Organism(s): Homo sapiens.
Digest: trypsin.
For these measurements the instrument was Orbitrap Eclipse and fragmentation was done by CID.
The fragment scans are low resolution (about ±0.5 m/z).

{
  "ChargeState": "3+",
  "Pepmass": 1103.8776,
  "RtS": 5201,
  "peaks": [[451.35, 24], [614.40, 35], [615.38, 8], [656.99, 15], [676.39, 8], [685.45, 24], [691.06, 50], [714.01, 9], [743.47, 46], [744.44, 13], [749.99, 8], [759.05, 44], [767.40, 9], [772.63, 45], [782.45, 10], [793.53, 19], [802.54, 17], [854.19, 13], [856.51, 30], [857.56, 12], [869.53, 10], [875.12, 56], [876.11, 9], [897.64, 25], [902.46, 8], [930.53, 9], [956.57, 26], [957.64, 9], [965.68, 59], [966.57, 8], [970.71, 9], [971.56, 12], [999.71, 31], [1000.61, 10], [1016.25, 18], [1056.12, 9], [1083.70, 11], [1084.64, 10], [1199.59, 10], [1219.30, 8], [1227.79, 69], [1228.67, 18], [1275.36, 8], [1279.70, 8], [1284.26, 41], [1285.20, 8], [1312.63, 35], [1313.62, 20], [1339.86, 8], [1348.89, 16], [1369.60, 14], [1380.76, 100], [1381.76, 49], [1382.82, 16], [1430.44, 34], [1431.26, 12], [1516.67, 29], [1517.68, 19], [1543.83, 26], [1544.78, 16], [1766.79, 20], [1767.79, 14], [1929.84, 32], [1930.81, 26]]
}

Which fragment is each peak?
m/z 451.35: y(1)
m/z 614.40: y(2)
m/z 615.38: y(2)+i
m/z 656.99: b(9)(2+)
m/z 685.45: b(10)(2+)
m/z 691.06: y(9)(2+)
m/z 743.47: y(3)
m/z 744.44: y(3)+i
m/z 749.99: b(11)-H2O(2+)
m/z 759.05: b(11)(2+)
m/z 772.63: y(10)(2+)
m/z 782.45: b(4)
m/z 793.53: b(12)-H2O(2+)
m/z 802.54: b(12)(2+)
m/z 854.19: y(11)(2+)
m/z 856.51: y(4)
m/z 857.56: y(4)+i
m/z 869.53: b(5)
m/z 875.12: b(13)-H2O(2+)
m/z 897.64: y(12)(2+)
m/z 956.57: b(14)-H2O(2+) or b(6)
m/z 965.68: b(14)(2+)
m/z 999.71: y(14)(2+)
m/z 1056.12: y(15)(2+)
m/z 1083.70: y(6)
m/z 1199.59: b(8)
m/z 1227.79: b(19)(2+)
m/z 1275.36: b(20)-H2O(2+)
m/z 1284.26: b(20)(2+)
m/z 1312.63: b(9)
m/z 1313.62: b(9)+i
m/z 1339.86: b(21)-H2O(2+)
m/z 1348.89: b(21)(2+)
m/z 1369.60: b(10)
m/z 1380.76: y(9)
m/z 1381.76: y(9)+i
m/z 1430.44: b(22)(2+)
m/z 1516.67: b(11)
m/z 1517.68: b(11)+i
m/z 1543.83: y(10)
m/z 1544.78: y(10)+i
m/z 1766.79: b(13)
m/z 1767.79: b(13)+i
m/z 1929.84: b(14)
m/z 1930.81: b(14)+i

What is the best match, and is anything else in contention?
[TMTpro]-SC[Carbamidomethyl]ETSSQDLGFSYYPAENLIEYK[TMTpro] (confidence 99%)

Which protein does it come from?
PHD finger protein 10 (PHF10, Q8WUB8), residues 56 to 78.

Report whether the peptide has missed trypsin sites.
Zero.

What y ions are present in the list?
y1, y2, y3, y4, y6, y9, y10, y11, y12, y14 and y15.

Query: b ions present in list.
b4, b5, b8, b9, b10, b11, b12, b13, b14, b19, b20, b21 and b22.